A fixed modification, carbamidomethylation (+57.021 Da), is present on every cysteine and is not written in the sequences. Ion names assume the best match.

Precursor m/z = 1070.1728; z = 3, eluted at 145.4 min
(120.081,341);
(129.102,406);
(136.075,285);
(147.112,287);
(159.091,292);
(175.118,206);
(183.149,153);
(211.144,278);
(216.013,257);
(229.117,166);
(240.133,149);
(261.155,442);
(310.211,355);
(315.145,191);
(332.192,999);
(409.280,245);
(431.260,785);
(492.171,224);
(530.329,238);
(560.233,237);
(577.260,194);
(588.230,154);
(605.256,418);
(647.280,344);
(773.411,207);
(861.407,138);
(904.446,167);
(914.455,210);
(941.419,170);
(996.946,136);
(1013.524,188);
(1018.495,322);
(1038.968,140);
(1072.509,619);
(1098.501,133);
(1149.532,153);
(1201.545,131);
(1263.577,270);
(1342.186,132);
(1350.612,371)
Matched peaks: 147.11 y1 +K | 261.16 y2 +N | 332.19 y3 +A | 431.26 y4 +V | 530.33 y5 +V | 773.41 y7 +NE | 904.45 y8 +M | 1018.50 y9 +N | 1149.53 y10 +M | 1263.58 y11 +N | 1350.61 y12 +S | 941.42 y18^2 | 1098.50 y20^2 +WQ | 229.12 b2 +LD | 605.26 b5 +DNF | 914.46 b8 +PLV | 1013.52 b9 +V | 129.10 y1-18 | 996.95 y19-17^2 | 588.23 b5-17 | 577.26 a5 | 183.15 PL-28 internal | 211.14 PL internal | 310.21 PLV internal | 315.15 WQ internal | 409.28 PLVV internal | 492.17 DDNF internal | 120.08 immonium F | 159.09 immonium W
Interpretation: LDDNFPLVVWQTGSGTQSNMNMNEVVANK (prob. 85%); else IDDNFPLVVWQTGSGTQSNMNMNEVVANK (prob. 10%)
Modified residues: none | Calculated monoisotopic mass: 3207.4965 Da | Cleavages seen: 16 of 28 | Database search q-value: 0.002 | Observed mass: 3207.497 Da | Specificity: one end was not made by the enzyme | Order not shown by the fragments: L1-D2, D3-F5, P6-V8, W10-Q11, T12-Q17, N23-E24

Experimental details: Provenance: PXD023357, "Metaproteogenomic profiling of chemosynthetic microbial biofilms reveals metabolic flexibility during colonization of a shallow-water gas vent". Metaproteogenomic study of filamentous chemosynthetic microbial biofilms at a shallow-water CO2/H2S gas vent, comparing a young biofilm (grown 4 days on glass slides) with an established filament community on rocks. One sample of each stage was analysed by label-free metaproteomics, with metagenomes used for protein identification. Sample conditions: organism: microbial mat metagenome (Epsilon- and Gammaproteobacteria); material: filamentous microbial biofilm; setting: shallow-water marine gas vent, about 3 m depth; extract: total protein, Laemmli buffer and urea, in-gel trypsin digest; method: label-free nanoLC-MS/MS, C18, Q Exactive HF, data-dependent acquisition. Digestion was done with trypsin.